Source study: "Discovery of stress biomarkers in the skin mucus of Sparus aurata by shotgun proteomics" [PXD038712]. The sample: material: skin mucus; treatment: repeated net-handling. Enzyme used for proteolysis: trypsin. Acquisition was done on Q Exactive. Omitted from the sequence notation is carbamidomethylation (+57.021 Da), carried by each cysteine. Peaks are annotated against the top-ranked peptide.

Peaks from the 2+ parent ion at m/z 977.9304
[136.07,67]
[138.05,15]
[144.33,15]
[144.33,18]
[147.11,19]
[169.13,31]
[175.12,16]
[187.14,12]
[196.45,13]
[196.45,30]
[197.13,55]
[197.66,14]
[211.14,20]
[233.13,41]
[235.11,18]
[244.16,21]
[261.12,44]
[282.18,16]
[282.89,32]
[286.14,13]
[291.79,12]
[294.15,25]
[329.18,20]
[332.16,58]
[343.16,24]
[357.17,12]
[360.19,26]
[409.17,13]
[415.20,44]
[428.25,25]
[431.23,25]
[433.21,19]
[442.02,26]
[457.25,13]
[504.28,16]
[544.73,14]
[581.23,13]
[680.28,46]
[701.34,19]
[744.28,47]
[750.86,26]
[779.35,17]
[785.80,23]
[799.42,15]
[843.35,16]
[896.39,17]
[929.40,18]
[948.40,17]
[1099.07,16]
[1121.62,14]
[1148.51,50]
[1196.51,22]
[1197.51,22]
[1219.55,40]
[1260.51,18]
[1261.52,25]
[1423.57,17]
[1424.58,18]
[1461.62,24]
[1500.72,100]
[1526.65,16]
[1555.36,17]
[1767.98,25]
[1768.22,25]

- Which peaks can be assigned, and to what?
  y1 +K (147.11), y2 +M[Oxidation] (294.15), y3 +D (409.17), y6 +GYD (744.28), y7 +V (843.35), y11 (1260.51), y12 +Y (1423.57), b2 +VP (197.13), b3 +Y (360.19), b4 +A (431.23), y6-CH4SO (680.28), y7-CH4SO (779.35), y11-CH4SO (1196.51), a2 (169.13), int PYA (332.16), int PYAT (433.21), immonium Y (136.07), y11-CH4SO 13C (1197.51), y11 13C (1261.52), y12 13C (1424.58)

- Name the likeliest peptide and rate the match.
  VPYATYGSSWVGYDDM[Oxidation]K (confident, 99%)
Likely also present: VADGLPLAASIQEDEQSGR [z=2] - y1 (175.12), b3 (286.14), b4 (343.16), y8 (948.40), y10 (1148.51), y11 (1219.55), y14 (1500.72)